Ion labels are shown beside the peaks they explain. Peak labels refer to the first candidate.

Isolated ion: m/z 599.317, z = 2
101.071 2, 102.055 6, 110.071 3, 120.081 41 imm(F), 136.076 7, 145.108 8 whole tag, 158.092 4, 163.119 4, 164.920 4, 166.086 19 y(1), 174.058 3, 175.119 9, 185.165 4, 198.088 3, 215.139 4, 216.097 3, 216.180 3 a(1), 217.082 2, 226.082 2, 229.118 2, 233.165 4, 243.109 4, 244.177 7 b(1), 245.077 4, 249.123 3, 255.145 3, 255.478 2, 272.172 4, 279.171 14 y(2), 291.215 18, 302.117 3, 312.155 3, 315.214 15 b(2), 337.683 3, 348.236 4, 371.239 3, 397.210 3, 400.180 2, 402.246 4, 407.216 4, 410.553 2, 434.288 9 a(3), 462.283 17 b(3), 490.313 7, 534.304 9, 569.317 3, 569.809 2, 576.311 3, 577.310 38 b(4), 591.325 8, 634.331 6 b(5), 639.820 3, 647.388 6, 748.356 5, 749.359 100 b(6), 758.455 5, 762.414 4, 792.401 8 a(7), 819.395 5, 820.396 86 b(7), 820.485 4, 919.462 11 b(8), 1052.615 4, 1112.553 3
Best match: [iTRAQ4plex]-VAFDGDAVLF, probability 0.99
Modifications: an iTRAQ 4-plex tag on the N-terminus | Chemical formula: C54[13C]3H84N11[15N]O16 | Bond coverage: 9 of 9 | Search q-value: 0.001 | Neutral mass: 1196.619 Da | Order not fixed by the main ion series: none

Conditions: The sample comes from Mus musculus. Sample conditions: material: sperm; itraq mix: Cmtm4 knockout and wild type. The proteins had been digested by trypsin. Analysis was carried out on Q Exactive.